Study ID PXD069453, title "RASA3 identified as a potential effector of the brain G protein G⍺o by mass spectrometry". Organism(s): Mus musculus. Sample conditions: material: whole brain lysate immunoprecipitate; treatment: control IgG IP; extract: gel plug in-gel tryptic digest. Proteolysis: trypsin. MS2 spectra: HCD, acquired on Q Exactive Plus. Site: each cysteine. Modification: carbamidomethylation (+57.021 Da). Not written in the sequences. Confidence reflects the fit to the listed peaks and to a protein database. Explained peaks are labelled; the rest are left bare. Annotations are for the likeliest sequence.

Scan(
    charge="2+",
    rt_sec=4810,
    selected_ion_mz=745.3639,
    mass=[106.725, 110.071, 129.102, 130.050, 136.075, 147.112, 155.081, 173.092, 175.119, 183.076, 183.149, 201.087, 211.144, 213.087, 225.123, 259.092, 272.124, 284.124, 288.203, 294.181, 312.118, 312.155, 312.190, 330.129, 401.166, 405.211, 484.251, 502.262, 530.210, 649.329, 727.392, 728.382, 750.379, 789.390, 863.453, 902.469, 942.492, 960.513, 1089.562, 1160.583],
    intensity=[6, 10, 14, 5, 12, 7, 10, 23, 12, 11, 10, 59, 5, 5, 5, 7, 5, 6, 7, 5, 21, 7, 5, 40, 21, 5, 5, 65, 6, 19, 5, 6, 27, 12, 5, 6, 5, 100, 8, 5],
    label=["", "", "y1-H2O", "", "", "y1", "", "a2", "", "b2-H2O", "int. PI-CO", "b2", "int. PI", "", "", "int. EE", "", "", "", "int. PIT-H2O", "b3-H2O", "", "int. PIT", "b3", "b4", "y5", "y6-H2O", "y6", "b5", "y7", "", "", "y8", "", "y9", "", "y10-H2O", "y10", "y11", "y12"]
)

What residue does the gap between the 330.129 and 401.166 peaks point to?
Between the peaks lies a gap of 71.037, matching alanine (A), for which the residue mass is 71.037.

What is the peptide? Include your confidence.
AEEAEPITFPSGGGK [99%]

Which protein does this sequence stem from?
Striatin-3 (Strn3, Q9ERG2), residues 410 to 424.